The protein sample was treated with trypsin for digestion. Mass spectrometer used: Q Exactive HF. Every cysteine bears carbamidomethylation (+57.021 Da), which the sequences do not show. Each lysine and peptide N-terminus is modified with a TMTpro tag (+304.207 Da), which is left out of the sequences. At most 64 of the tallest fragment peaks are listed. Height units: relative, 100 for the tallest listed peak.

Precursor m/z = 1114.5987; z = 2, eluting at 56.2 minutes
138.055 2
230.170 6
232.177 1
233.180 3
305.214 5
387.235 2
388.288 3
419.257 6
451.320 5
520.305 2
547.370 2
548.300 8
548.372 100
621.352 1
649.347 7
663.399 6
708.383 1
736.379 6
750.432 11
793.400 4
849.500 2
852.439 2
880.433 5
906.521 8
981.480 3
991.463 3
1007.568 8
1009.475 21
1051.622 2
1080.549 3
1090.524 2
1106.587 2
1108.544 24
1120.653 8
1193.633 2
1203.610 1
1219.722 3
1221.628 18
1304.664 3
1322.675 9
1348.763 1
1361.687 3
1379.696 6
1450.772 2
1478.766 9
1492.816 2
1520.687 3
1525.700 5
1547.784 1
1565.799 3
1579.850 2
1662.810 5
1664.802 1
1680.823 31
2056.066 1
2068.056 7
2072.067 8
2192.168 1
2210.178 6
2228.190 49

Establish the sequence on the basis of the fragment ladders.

Precursor record: m/z 1114.5987 | charge 2+ | neutral mass 2227.183 Da.

For the y series, read from the C-terminus and start from water plus a proton (19.018):
y1 451.320: +432.302 = K(+304.21)
y2 548.372: +97.052 = P
y3 663.399: +115.027 = D
y4 750.432: +87.033 = S
y5 849.500: +99.068 = V
y6 906.521: +57.021 = G
y7 1007.568: +101.047 = T
y8 1120.653: +113.085 = L/I
y9 1219.722: +99.069 = V
y10 1348.763: +129.041 = E
y12 1492.816: +144.053 = perhaps G + S (order unknown)
y13 1579.850: +87.034 = S
From the final y ion to the whole peptide (MH+): 648.34 = an unresolved gap

In the b series, reading runs from the N-terminus and begins at a proton (1.007):
b1 419.257: +418.250 = N with the terminal +304.21
b2 548.300: +129.043 = E
b3 649.347: +101.047 = T
b4 736.379: +87.032 = S
b5 793.400: +57.021 = G
b6 880.433: +87.033 = S
b7 1009.475: +129.042 = E
b8 1108.544: +99.069 = V
b9 1221.628: +113.084 = L/I
b10 1322.675: +101.047 = T
b11 1379.696: +57.021 = G
b12 1478.766: +99.070 = V
b13 1565.799: +87.033 = S
b14 1680.823: +115.024 = D
Mass difference, last b ion to MH+ minus H2O: 529.36 = perhaps K(+304.21) + P (order unknown)

Match: NETSGSEVLTGVSDPK, calculated mass 2227.183 Da. The steps do not tell L from I, so the letters chosen there are not shown by the ladders.

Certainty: 99%
Fragment assignments:
- 451.320: y1
- 548.372: y2
- 663.399: y3
- 750.432: y4
- 849.500: y5
- 906.521: y6
- 1007.568: y7
- 1120.653: y8
- 1219.722: y9
- 1348.763: y10
- 1492.816: y12
- 1579.850: y13
- 419.257: b1
- 548.300: b2
- 649.347: b3
- 736.379: b4
- 793.400: b5
- 880.433: b6
- 1009.475: b7
- 1108.544: b8
- 1221.628: b9
- 1322.675: b10
- 1379.696: b11
- 1478.766: b12
- 1565.799: b13
- 1680.823: b14
- 991.463: b7-18
- 1090.524: b8-18
- 1203.610: b9-18
- 1304.664: b10-18
- 1361.687: b11-18
- 1547.784: b13-18
- 1662.810: b14-18
- 520.305: a2
- 621.352: a3
- 708.383: a4
- 852.439: a6
- 981.480: a7
- 1080.549: a8
- 1193.633: a9
- 1450.772: a12
- 2228.190: p
- 305.214: intact tag